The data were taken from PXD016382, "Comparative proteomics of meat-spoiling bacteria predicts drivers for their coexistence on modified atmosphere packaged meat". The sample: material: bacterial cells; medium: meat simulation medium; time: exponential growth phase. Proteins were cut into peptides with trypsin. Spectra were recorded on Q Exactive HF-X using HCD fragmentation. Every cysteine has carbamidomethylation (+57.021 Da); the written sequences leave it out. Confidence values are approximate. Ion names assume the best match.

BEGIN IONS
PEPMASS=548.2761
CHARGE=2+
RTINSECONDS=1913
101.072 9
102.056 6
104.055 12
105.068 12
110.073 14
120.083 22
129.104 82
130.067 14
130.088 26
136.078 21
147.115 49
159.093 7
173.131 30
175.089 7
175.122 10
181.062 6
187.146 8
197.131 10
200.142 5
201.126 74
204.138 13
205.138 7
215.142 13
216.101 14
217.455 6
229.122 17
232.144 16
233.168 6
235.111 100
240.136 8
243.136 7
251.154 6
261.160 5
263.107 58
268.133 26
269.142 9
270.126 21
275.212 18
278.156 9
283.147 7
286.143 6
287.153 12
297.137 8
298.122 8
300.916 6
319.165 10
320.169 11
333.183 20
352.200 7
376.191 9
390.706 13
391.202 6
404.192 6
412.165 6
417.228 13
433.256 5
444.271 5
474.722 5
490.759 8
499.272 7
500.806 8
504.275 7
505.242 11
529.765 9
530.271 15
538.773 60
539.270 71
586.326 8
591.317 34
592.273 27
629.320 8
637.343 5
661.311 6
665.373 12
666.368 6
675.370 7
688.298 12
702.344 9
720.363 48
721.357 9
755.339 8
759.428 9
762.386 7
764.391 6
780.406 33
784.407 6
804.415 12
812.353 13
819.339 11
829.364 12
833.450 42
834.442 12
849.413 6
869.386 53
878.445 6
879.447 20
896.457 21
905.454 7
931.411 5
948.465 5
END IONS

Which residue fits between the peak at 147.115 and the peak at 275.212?
Gap 128.097: lysine (K), residue mass 128.095.

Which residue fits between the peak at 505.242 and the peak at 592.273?
Observed 87.031, residue mass 87.032, matched to serine (S).

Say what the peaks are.
102.056 Imm-E | 120.083 Imm-F | 129.104 y1-H2O | 130.088 y1-NH3 | 147.115 y1 | 235.111 a2 | 263.107 b2 | 275.212 y2 | 287.153 y5-H2O^2 | 376.191 b3 | 417.228 y7^2 | 490.759 y8^2 | 505.242 b4 | 539.270 prec-H2O^2 | 591.317 y5 | 592.273 b5 | 688.298 b6-H2O | 702.344 y6-H2O | 720.363 y6 | 833.450 y7

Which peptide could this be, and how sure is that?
{"DFLESNDKK": "99%"}
Looks chimeric with: DLGGYSTGDGR/2 at m/z 549.25, with 175.122 y1 | 229.122 b2 | 232.144 y2 | 286.143 b3 | 404.192 y4 | 755.339 y7 | 869.386 y9